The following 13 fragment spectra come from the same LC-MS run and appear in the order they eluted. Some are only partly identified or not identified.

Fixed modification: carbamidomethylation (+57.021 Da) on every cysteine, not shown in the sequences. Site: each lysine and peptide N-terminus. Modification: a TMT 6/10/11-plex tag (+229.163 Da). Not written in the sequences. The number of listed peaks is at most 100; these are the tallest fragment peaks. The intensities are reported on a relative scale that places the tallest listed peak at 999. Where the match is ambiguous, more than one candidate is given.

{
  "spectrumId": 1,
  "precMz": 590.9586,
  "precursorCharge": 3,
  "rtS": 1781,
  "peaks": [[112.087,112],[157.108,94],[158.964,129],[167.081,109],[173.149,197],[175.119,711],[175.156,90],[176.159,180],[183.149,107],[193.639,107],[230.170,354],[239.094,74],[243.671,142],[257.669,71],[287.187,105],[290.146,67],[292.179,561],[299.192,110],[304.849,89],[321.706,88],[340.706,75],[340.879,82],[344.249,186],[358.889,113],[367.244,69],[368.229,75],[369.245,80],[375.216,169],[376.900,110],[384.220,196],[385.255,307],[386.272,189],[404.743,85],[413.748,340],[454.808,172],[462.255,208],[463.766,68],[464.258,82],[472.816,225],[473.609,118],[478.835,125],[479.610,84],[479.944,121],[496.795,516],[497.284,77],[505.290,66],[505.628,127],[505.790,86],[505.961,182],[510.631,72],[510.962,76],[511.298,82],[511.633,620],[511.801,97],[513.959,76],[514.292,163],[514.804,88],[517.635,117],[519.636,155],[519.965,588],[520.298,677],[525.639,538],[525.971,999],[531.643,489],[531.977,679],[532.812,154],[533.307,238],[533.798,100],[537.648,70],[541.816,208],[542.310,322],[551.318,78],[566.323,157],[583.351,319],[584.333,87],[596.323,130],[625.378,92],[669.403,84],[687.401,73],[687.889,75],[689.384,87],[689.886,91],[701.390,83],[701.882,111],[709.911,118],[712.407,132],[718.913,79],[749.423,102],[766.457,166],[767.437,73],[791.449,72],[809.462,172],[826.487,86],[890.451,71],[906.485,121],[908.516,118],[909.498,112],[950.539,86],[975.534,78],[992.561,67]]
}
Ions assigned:
y1: 175.119
y3: 385.255
y5++: 321.706
y7: 826.487
y7++: 413.748
b1: 386.272
b1++: 193.639
b2++: 257.669
y1-H2O: 157.108
y3-H2O: 367.244
y3-NH3: 368.229
y5-NH3: 625.378
y6-NH3: 712.407
y7-NH3: 809.462
y7-H2O++: 404.743
y9-H3PO4: 992.561
b3-H3PO4: 583.351
b3-H3PO4++: 292.179
b4-H3PO4++: 340.706
imm(R-NH3): 112.087
tag ion: 230.170
First choice: RQS(+79.97)PS(+79.97)PSTRPIR - near certain
Mods: phosphorylation on S3 and phosphorylation on S5 | Molecular formula: C65[13C]4H122N23[15N]O26P2 | Precursor neutral mass: 1769.854 Da

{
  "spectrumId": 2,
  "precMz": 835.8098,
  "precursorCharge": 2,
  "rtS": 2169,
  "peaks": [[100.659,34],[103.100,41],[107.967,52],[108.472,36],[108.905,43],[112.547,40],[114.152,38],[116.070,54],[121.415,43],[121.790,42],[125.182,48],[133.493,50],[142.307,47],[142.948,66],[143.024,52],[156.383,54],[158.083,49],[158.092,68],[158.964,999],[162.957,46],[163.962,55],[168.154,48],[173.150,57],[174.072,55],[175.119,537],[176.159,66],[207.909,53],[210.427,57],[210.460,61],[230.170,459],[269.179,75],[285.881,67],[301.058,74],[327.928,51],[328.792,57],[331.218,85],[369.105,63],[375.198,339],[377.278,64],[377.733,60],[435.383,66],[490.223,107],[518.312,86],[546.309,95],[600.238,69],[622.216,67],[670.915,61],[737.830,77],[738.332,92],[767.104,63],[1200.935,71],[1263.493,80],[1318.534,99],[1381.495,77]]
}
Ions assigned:
y1: 175.119
y3: 375.198
y4: 490.223
b1: 331.218
b3: 546.309
y1-NH3: 158.092
a3: 518.312
tag ion: 230.170
First choice: TSQEGS(+79.97)S(+79.97)DDAER - likely; alternatively TS(+79.97)QEGS(+79.97)SDDAER - long shot; alternatively TS(+79.97)QEGSS(+79.97)DDAER - long shot
Localization is not certain.
Precursor neutral mass: 1669.605 Da

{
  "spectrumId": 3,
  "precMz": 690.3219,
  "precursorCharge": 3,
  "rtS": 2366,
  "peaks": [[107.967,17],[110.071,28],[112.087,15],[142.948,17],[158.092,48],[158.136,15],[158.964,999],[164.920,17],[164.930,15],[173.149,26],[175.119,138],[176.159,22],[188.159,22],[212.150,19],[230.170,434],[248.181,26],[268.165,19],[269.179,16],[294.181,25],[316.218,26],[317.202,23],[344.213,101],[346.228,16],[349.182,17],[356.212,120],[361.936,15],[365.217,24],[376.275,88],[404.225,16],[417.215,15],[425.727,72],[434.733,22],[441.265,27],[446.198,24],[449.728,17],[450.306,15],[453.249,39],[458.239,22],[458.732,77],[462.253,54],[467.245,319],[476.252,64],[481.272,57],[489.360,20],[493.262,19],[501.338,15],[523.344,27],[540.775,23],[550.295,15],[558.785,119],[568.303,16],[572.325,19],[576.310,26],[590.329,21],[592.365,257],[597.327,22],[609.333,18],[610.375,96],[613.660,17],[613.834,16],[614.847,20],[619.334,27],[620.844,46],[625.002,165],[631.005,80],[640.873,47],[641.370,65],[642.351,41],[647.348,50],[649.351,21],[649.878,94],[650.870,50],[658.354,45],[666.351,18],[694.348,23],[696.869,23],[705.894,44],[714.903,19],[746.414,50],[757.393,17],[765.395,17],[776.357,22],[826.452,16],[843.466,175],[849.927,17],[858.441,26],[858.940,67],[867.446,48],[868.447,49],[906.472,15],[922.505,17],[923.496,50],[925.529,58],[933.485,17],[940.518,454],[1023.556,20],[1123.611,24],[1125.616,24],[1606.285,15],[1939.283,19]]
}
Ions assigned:
y1: 175.119
y3: 349.182
y5: 576.310
y6: 647.348
y7: 746.414
y8: 843.466
y9: 940.518
b1: 344.213
b2: 481.272
b3: 568.303
y1-NH3: 158.092
y4-NH3: 446.198
y9-H2O: 922.505
y9-NH3: 923.496
y9-NH3++: 462.253
y10-H3PO4: 1023.556
y11-H3PO4++: 590.329
b3-H2O: 550.295
b5-H3PO4: 694.348
b6-H3PO4++: 425.727
a1: 316.218
PVA internal: 268.165
PPV internal: 294.181
PPVA internal: 365.217
imm(H): 110.071
imm(R-NH3): 112.087
tag ion: 230.170
First choice: NHSGS(+79.97)RT(+79.97)PPVALNSSR - very likely; alternatively NHS(+79.97)GSRT(+79.97)PPVALNSSR - long shot
Localization is not certain.
Mods: phosphorylation on S5 and phosphorylation on T7 | Molecular formula: C76[13C]4H136N27[15N]O32P2 | Precursor neutral mass: 2067.944 Da

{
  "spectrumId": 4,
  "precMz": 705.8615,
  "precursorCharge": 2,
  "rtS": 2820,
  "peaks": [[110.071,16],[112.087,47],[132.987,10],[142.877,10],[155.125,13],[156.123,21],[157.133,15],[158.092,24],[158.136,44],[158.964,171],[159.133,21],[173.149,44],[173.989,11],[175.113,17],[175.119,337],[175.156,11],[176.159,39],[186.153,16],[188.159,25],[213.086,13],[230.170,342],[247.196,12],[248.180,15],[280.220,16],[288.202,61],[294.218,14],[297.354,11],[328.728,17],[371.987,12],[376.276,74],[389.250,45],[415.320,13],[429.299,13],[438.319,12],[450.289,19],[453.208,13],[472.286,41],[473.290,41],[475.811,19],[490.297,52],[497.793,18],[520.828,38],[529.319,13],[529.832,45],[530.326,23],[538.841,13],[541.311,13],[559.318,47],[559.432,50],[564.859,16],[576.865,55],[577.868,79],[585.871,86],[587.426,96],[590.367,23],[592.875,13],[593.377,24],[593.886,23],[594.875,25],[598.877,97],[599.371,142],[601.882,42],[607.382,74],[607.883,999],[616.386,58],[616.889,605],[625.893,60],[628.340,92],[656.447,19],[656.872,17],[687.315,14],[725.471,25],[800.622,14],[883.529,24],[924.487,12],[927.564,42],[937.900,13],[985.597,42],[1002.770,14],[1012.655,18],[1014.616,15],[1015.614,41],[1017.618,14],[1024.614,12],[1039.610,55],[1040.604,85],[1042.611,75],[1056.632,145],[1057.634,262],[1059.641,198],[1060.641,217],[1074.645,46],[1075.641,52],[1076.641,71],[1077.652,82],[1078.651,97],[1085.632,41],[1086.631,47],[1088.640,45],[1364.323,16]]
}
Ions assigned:
y1: 175.119
y2: 288.202
y3: 389.250
y4: 490.297
b1: 587.426
y1-NH3: 158.092
y4-H2O: 472.286
y5-H3PO4: 559.318
b2-H3PO4: 656.447
b4-H3PO4: 924.487
a1: 559.432
precursor-H3PO4++: 656.872
imm(R-NH3): 112.087
tag ion: 230.170
First choice: KS(+79.97)S(+79.97)TTLR - likely; alternatively KS(+79.97)ST(+79.97)TLR - long shot
Localization is not certain.
Precursor neutral mass: 1409.708 Da

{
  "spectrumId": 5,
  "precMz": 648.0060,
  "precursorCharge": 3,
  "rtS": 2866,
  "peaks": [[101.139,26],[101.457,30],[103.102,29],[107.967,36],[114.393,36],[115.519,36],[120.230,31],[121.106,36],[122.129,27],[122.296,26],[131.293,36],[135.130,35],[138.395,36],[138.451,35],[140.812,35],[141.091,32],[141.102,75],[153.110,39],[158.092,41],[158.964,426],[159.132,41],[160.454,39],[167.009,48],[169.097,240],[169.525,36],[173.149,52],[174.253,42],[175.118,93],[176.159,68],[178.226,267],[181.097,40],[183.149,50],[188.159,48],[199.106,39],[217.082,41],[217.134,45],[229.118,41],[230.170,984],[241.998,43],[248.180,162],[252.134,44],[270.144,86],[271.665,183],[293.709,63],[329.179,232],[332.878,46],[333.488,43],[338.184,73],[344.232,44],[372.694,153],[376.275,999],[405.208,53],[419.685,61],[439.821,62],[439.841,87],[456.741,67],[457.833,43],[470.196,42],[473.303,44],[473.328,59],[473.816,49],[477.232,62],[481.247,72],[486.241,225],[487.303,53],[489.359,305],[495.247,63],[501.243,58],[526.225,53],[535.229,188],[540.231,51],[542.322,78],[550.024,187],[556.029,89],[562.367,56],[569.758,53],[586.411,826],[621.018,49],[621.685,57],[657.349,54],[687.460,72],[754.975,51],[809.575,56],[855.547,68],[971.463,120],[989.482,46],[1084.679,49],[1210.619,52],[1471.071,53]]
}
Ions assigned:
y1: 376.275
y2: 489.359
y3: 586.411
y3++: 293.709
y4: 687.460
y4++: 344.232
y6: 855.547
b2: 473.303
b3-H3PO4: 542.322
b3-H3PO4++: 271.665
b4-H3PO4: 657.349
b4-H3PO4++: 329.179
b5-H2O++: 419.685
b8-H3PO4: 989.482
b8-H3PO4++: 495.247
b8-H2O++: 535.229
PAT-H2O internal: 252.134
PAT internal: 270.144
tag ion: 230.170
First choice: RSS(+79.97)DTSGSPATPLK - very likely
Mods: phosphorylation on S3 | Molecular formula: C73[13C]8H139N20[15N]2O30P | Precursor neutral mass: 1940.996 Da

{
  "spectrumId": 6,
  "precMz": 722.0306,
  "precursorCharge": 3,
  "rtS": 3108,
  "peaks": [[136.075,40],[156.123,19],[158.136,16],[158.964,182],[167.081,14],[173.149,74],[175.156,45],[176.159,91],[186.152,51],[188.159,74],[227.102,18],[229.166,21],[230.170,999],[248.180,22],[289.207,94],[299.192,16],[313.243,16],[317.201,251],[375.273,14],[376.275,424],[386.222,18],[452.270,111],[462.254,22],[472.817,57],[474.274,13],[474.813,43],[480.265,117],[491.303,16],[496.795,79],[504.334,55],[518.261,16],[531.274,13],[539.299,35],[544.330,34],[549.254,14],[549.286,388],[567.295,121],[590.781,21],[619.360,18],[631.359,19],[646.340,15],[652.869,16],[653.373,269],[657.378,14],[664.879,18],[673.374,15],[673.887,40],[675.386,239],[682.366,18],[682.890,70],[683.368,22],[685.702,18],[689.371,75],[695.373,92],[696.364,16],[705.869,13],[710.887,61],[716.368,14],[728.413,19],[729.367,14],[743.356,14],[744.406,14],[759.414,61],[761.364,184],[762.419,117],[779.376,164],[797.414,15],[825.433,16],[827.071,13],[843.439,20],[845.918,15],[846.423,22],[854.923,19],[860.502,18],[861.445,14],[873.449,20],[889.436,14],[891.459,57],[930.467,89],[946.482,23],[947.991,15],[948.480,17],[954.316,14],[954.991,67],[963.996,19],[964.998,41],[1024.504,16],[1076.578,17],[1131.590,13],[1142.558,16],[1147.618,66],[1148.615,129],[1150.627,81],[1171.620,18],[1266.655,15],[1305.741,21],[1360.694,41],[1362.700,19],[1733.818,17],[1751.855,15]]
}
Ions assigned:
y1: 376.275
y2: 491.303
y4: 675.386
y5: 762.419
y6: 891.459
y8: 1305.741
y8++: 653.373
y9++: 710.887
y10++: 759.414
b1: 317.201
b2: 480.265
y2-NH3: 474.274
y4-H2O: 657.378
y5-H2O: 744.406
y6-H2O: 873.449
b2-H2O: 462.254
b3-H3PO4: 549.286
b4-H3PO4: 646.340
b5-H3PO4: 761.364
b9-H3PO4++: 696.364
b12-H3PO4++: 845.918
a1: 289.207
a2: 452.270
precursor-H3PO4+++: 689.371
GKE internal: 544.330
GKES internal: 631.359
PDGKES internal: 843.439
imm(Y): 136.075
tag ion: 230.170
b12-H3PO4++ isotope: 846.423
First choice: SYS(+79.97)PDGKESPSDK - near certain
Mods: phosphorylation on S3 | Molecular formula: C82[13C]12H150N18[15N]3O34P | Precursor neutral mass: 2163.070 Da

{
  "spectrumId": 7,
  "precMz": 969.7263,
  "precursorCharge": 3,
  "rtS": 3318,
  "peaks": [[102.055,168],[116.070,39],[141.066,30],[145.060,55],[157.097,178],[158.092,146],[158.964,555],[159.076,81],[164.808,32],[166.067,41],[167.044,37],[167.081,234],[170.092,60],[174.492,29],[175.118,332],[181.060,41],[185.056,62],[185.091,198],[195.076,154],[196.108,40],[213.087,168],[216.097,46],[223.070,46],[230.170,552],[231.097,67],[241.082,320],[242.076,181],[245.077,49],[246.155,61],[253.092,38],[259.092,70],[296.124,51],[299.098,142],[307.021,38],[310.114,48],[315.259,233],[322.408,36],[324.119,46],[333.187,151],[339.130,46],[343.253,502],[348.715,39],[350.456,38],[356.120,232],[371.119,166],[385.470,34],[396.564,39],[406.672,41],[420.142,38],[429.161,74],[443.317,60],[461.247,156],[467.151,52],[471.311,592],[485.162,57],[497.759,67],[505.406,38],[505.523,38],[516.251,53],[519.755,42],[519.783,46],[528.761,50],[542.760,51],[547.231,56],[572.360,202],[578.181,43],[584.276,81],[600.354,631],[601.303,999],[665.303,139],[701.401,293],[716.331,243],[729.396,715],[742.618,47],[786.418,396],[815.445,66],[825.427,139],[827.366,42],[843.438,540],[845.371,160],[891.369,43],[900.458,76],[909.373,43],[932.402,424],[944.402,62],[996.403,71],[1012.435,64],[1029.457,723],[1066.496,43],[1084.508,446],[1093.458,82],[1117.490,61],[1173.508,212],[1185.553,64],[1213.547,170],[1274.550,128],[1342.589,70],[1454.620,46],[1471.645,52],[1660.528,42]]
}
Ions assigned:
y1: 175.118
y2: 246.155
y3: 333.187
y4: 461.247
y6: 665.303
y8: 909.373
y9: 996.403
y10: 1093.458
y10++: 547.231
b1: 343.253
b2: 471.311
b3: 600.354
b4: 729.396
b5: 786.418
b6: 843.438
b7: 900.458
y1-NH3: 158.092
y6-CH4SO: 601.303
y7-CH4SO: 716.331
y8-CH4SO: 845.371
y9-CH4SO: 932.402
y10-CH4SO: 1029.457
y12-CH4SO: 1173.508
y13-CH4SO: 1274.550
b6-H2O: 825.427
b9-H3PO4: 1084.508
b10-H3PO4: 1213.547
b11-H3PO4: 1342.589
b12-H3PO4: 1471.645
a1: 315.259
a2: 443.317
a3: 572.360
a4: 701.401
a6: 815.445
TG-H2O internal: 141.066
GS internal: 145.060
SP-CO internal: 157.097
TG internal: 159.076
SP-H2O internal: 167.081
SP internal: 185.091
ET-H2O internal: 213.087
QS internal: 216.097
ET internal: 231.097
EE-H2O internal: 241.082
DE internal: 245.077
EE internal: 259.092
PSED internal: 429.161
imm(E): 102.055
tag ion: 230.170
First choice: LQEEGGGS(+79.97)DEEETGSPSEDGM(+15.99)QSAR - near certain
Mods: phosphorylation on S8 and oxidation on M21 | Molecular formula: C107[13C]4H177N31[15N]O55PS | Precursor neutral mass: 2906.157 Da

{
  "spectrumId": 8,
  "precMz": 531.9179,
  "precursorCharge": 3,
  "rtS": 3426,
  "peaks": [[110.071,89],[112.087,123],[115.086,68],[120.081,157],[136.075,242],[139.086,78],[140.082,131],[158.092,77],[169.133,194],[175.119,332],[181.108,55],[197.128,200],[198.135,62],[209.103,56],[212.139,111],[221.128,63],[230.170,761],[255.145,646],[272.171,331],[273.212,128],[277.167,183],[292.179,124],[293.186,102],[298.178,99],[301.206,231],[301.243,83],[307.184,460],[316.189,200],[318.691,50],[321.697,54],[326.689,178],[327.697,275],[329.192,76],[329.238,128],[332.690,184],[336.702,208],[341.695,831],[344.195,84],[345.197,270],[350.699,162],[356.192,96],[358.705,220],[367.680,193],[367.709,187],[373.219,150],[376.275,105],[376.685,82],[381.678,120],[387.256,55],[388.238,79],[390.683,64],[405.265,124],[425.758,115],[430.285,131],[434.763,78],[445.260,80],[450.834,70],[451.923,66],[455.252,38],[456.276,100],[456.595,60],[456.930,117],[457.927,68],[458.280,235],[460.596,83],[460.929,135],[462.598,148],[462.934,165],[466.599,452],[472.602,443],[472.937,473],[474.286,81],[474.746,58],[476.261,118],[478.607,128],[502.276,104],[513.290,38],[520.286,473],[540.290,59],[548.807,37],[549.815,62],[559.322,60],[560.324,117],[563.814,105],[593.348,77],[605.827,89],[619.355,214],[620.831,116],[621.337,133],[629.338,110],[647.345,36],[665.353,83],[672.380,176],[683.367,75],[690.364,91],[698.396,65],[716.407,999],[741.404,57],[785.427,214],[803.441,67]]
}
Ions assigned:
y1: 175.119
y2: 272.171
y3: 373.219
y4: 520.286
y5: 619.355
y6: 716.407
y6++: 358.705
b1: 301.206
b2: 388.238
y1-NH3: 158.092
y2-NH3: 255.145
y3-NH3: 356.192
y4-H2O: 502.276
y6-H2O: 698.396
y7-H3PO4: 785.427
b4-H3PO4++: 307.184
b5-H3PO4++: 390.683
a1: 273.212
PVF internal: 344.195
imm(R-NH3): 112.087
imm(F): 120.081
tag ion: 230.170
First choice: ASS(+79.97)RS(+79.97)PVFTPR - very likely; alternatively AS(+79.97)SRS(+79.97)PVFTPR - long shot
Localization is not certain.
Mods: phosphorylation on S3 and phosphorylation on S5 | Molecular formula: C60[13C]4H107N18[15N]O24P2 | Precursor neutral mass: 1592.732 Da

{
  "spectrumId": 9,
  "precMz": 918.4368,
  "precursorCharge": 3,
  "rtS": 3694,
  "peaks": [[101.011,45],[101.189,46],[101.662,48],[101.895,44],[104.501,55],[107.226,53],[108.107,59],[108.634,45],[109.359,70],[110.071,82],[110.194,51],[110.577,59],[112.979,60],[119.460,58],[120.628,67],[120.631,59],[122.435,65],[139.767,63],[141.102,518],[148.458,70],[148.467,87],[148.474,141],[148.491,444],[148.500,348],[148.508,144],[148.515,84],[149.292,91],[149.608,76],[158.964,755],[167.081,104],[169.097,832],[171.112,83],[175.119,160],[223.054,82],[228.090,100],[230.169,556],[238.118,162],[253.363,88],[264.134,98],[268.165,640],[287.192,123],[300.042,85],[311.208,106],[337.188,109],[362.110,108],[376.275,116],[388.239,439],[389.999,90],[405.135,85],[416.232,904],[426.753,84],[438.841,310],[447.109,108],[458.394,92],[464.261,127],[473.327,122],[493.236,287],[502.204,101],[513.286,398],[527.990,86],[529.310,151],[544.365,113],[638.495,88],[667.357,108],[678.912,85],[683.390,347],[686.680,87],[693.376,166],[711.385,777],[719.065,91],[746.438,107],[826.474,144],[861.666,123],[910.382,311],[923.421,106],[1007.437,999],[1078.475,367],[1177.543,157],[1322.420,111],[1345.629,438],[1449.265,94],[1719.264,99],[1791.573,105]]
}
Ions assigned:
y1: 175.119
y5: 493.236
y10: 910.382
y11: 1007.437
y12: 1078.475
y13: 1177.543
y15: 1345.629
b1: 287.192
b2: 416.232
b3: 513.286
b5: 711.385
y5-H2O++: 238.118
b5-H2O: 693.376
a2: 388.239
a5: 683.390
PAV internal: 268.165
PAPA internal: 337.188
PPS(+79.97) internal: 362.110
tag ion: 230.169
First choice: GEPPTPPS(+79.97)PAPAPAVAPGGSSESSSGR - very likely
Mods: phosphorylation on S8 | Molecular formula: C111[13C]4H183N31[15N]O44P | Precursor neutral mass: 2752.289 Da

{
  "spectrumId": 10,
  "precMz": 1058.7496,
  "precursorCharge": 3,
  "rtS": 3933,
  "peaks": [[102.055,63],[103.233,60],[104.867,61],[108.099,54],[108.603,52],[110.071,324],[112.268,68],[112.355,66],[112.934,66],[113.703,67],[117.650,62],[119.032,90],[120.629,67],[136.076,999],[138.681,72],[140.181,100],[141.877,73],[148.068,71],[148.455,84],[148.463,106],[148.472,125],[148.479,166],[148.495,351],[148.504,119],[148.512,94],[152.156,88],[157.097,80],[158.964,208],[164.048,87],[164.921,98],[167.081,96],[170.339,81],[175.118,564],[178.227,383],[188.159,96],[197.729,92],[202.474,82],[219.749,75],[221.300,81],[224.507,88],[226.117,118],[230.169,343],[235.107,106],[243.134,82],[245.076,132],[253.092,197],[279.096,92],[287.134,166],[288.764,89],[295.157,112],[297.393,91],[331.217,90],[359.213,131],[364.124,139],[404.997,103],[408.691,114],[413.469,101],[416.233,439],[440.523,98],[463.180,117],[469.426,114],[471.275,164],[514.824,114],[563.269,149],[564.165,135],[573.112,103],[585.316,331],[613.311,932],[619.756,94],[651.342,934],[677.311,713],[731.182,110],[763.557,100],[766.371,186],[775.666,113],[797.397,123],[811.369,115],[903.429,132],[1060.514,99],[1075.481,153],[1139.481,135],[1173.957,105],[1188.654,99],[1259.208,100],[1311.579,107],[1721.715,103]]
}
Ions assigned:
y1: 175.118
y5: 651.342
y6: 766.371
y7: 903.429
b1: 359.213
b2: 416.233
b3: 563.269
b4: 677.311
b8: 1139.481
y2-NH3: 287.134
b4-CH4SO: 613.311
b6-CH4SO: 797.397
b8-CH4SO: 1075.481
a1: 331.217
PSYD internal: 463.180
imm(E): 102.055
imm(H): 110.071
imm(Y): 136.076
tag ion: 230.169
First choice: EGM(+15.99)NPSYDEY(+79.97)ADSDEDQHDAYLER - toss-up; alternatively EGM(+15.99)NPSYDEYADS(+79.97)DEDQHDAYLER - long shot; alternatively EGM(+15.99)NPS(+79.97)YDEYADSDEDQHDAYLER - long shot
Localization is not certain.
Precursor neutral mass: 3173.227 Da

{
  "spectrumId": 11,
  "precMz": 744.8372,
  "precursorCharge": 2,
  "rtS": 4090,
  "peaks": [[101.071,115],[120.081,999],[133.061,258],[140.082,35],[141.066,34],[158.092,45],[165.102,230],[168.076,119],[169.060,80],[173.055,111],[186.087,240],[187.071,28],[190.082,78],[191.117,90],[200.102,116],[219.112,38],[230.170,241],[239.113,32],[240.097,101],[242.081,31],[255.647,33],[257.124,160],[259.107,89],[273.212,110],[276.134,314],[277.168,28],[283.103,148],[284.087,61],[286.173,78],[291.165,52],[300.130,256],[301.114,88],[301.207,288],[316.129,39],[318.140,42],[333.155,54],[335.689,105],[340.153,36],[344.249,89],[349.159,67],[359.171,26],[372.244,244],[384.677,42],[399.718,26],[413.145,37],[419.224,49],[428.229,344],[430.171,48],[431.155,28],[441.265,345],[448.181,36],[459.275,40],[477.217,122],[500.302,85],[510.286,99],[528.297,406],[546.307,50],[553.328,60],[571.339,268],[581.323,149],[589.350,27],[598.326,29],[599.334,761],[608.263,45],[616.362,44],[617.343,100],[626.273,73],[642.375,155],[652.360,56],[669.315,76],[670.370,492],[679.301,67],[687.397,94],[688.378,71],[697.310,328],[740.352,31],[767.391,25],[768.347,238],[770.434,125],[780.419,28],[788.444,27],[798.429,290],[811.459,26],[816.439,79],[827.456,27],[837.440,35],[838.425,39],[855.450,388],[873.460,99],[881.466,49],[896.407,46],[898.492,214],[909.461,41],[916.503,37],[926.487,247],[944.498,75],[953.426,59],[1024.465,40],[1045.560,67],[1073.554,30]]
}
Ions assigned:
y1: 133.061
y2: 190.082
y3: 318.140
b1: 301.207
b2: 372.244
b4: 626.273
b5: 697.310
b6: 768.347
b7: 896.407
b8: 953.426
b9: 1024.465
y2-NH3: 173.055
y3-H2O: 300.130
y3-NH3: 301.114
y4-NH3: 448.181
b3-H3PO4: 441.265
b4-H3PO4: 528.297
b4-H2O: 608.263
b5-H3PO4: 599.334
b5-H2O: 679.301
b6-H3PO4: 670.370
b7-H3PO4: 798.429
b8-H3PO4: 855.450
b9-H3PO4: 926.487
b10-H3PO4: 1073.554
a1: 273.212
a2: 344.249
a5: 669.315
a6: 740.352
QG-CO internal: 158.092
QG internal: 186.087
AF-CO internal: 191.117
AQ internal: 200.102
AF internal: 219.112
AQG internal: 257.124
FQ internal: 276.134
FQG internal: 333.155
imm(Q): 101.071
imm(F): 120.081
tag ion: 230.170
First choice: AAS(+79.97)SAAQGAFQGN - likely; alternatively AASS(+79.97)AAQGAFQGN - long shot
Localization is not certain.
Precursor neutral mass: 1487.660 Da

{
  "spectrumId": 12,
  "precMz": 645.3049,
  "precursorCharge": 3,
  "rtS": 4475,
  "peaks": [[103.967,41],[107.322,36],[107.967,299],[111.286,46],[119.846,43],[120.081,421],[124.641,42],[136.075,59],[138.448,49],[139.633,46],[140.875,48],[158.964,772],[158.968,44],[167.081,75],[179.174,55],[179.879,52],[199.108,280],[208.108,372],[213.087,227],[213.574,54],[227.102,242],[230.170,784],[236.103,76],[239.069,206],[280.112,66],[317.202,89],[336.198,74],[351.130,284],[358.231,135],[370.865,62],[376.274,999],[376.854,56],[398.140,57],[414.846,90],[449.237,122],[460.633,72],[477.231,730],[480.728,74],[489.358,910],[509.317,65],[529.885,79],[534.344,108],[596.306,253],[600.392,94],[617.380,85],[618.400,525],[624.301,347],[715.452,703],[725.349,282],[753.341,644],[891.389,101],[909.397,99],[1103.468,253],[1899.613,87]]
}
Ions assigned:
y1: 376.274
y2: 489.358
y3: 618.400
y4: 715.452
y4++: 358.231
b1: 317.202
b2: 477.231
b3: 624.301
b4: 753.341
y3-H2O: 600.392
b6-H3PO4: 909.397
a2: 449.237
a3: 596.306
a4: 725.349
PE-CO internal: 199.108
PD internal: 213.087
PE internal: 227.102
imm(F): 120.081
tag ion: 230.170
First choice: SCFESS(+79.97)PDPELK - likely; alternatively SCFES(+79.97)SPDPELK - long shot
Localization is not certain.
Precursor neutral mass: 1932.893 Da

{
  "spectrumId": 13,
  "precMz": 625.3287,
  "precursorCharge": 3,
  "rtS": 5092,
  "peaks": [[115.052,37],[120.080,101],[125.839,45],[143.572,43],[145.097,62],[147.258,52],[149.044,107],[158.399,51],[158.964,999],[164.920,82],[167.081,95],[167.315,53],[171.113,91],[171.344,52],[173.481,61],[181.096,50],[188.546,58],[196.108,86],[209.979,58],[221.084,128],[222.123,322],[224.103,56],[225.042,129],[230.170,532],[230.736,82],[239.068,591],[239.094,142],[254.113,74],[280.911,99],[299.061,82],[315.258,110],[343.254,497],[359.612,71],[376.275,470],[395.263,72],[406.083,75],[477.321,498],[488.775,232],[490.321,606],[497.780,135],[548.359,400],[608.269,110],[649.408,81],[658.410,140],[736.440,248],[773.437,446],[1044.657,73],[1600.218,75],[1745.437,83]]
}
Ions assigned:
y1: 376.275
y2: 477.321
y3: 548.359
y4: 649.408
y5: 736.440
b1: 343.254
b2: 490.321
b4: 658.410
b5: 773.437
a1: 315.258
imm(F): 120.080
tag ion: 230.170
First choice: LFPADTS(+79.97)PSTATK - very likely; alternatively LFPADT(+79.97)SPSTATK - long shot
Localization is not certain.
Mods: phosphorylation on S7 | Molecular formula: C75[13C]8H135N16[15N]2O28P | Precursor neutral mass: 1872.964 Da

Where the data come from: Biological source: Homo sapiens. enzyme=trypsin. Run on Orbitrap Fusion Lumos, fragmented with HCD.